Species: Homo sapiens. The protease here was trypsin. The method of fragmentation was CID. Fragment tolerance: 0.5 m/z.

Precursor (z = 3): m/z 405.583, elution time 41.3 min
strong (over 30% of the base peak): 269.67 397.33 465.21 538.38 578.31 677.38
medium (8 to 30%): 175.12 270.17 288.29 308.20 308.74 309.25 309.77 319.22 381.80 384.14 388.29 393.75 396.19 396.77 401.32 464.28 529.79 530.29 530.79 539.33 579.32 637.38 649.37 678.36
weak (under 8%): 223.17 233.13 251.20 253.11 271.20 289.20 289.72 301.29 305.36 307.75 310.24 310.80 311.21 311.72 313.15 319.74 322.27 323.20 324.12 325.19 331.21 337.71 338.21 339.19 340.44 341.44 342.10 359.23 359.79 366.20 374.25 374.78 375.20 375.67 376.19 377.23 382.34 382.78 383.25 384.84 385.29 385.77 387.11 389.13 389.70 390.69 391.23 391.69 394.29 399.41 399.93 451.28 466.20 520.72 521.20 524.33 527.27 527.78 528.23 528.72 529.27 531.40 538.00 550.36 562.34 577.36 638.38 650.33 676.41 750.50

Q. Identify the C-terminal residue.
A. Arginine, R.

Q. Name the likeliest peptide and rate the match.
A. [+304.2071]-C[+57.0215]LVHILR
Confidence in the match: 0.99
Runners-up: none

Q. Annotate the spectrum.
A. 175.12 -> y1; 269.67 -> y4++; 288.29 -> y2; 319.22 -> y5++; 401.32 -> y3; 464.28 -> b5++; 465.21 -> b1; 466.20 -> b1 13C; 538.38 -> y4; 539.33 -> y4 13C; 550.36 -> a2; 578.31 -> b2; 579.32 -> b2 13C; 637.38 -> y5; 638.38 -> y5 13C; 649.37 -> a3; 677.38 -> b3; 678.36 -> b3 13C; 750.50 -> y6

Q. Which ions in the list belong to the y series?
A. y1, y2, y3, y4, y5 and y6.

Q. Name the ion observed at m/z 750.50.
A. The ion y6 gives the peak at m/z 750.50; it corresponds to the last 6 residues (LVHILR), charge 1+.

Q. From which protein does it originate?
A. Zinc finger CCCH domain-containing protein 7A (ZC3H7A, Q8IWR0), residues 608 to 614.